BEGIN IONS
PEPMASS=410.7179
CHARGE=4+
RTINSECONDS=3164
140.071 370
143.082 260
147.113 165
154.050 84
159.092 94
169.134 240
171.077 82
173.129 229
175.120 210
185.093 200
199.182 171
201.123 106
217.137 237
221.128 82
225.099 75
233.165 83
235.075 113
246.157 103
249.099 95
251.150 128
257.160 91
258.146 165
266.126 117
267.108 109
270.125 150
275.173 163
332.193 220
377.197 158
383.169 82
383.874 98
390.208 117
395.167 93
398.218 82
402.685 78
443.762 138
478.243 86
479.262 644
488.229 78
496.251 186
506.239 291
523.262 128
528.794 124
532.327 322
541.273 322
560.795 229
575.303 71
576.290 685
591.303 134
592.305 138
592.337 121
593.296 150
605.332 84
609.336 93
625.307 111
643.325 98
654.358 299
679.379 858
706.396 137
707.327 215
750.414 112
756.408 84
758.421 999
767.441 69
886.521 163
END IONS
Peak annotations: 541.273 y4 | 654.358 y5 | 258.146 y2-NH3 | 147.113 y1 | 275.173 y2 | 523.262 y4-H2O | 750.414 y6-NH3 | 383.874 y10^3 | 257.160 y2-H2O | 575.303 y10^2 | 767.441 y6
Peptide call: ETFLHSSALIEHQK
Probability correct: 90%
Also possible: none found
Modified residues: none
Calculated monoisotopic mass: 1638.8366 Da
Precursor mass error: +3.6 ppm
Intensity explained: 14%
Cleavages seen: 6 of 13
From protein: Paternally-expressed gene 3 protein (Peg3, A0A8I5Y6D0)
Location: 524-537
Organism: Rattus norvegicus
Precursor neutral mass: 1638.842 Da
Stretches of unproven order: E1-L4, H5-A8, E11-H12

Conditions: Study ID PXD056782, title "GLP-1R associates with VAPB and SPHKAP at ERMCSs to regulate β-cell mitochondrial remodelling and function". Sample species: Rattus norvegicus. The study asks how the activated GLP-1 receptor in pancreatic beta cells links to mitochondrial remodelling. Anti-FLAG co-immunoprecipitates from rat INS-1 832/3 cells stably expressing SNAP/FLAG-tagged human GLP-1R were analysed by label-free LC-MS/MS to define receptor interactors under vehicle versus brief agonist stimulation. Experimental condition: material: beta cell line (insulinoma cells); extract: anti-FLAG co-immunoprecipitate, on-bead tryptic digest. Proteolysis: trypsin. Fragmentation was carried out by HCD, with Q Exactive as the instrument.